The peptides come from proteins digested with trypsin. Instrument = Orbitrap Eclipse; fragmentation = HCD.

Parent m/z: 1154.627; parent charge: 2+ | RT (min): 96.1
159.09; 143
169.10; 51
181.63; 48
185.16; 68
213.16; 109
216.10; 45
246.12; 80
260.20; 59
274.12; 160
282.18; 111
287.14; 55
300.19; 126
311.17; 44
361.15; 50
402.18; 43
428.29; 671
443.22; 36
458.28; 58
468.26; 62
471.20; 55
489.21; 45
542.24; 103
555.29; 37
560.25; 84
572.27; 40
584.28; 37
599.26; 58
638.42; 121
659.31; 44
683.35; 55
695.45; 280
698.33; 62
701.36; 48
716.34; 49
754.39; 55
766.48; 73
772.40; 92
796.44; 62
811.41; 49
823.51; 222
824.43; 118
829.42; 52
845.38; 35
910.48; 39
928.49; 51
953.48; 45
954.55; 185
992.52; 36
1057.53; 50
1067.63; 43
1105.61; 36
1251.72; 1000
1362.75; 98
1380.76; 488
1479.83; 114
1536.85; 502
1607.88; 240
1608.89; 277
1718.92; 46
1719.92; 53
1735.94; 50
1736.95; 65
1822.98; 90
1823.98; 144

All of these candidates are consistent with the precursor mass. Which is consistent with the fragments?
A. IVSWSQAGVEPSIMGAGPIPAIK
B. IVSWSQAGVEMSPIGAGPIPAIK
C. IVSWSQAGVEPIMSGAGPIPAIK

IVSWSQAGVEPSIMGAGPIPAIK, candidate A.

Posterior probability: 0.99
Assignments: 260.20: y2 | 428.29: y4 | 638.42: y6 | 695.45: y7 | 766.48: y8 | 823.51: y9 | 954.55: y10 | 1067.63: y11 | 1251.72: y13 | 1380.76: y14 | 1479.83: y15 | 1536.85: y16 | 1607.88: y17 | 1735.94: y18 | 1822.98: y19 | 213.16: b2 | 300.19: b3 | 701.36: b6 | 772.40: b7 | 829.42: b8 | 928.49: b9 | 1057.53: b10 | 1362.75: y14-H2O | 1718.92: y18-NH3 | 282.18: b3-H2O | 468.26: b4-H2O | 555.29: b5-H2O | 683.35: b6-H2O | 754.39: b7-H2O | 811.41: b8-H2O | 910.48: b9-H2O | 185.16: a2 | 169.10: int(PA) | 216.10: int(SQ) | 246.12: int(SW-CO) | 274.12: int(SW) | 287.14: int(SQA) | 361.15: int(SWS) | 402.18: int(WSQ) | 489.21: int(SWSQ) | 159.09: W immonium | 1608.89: y17 isotope | 1719.92: y18-NH3 isotope | 1736.95: y18 isotope | 1823.98: y19 isotope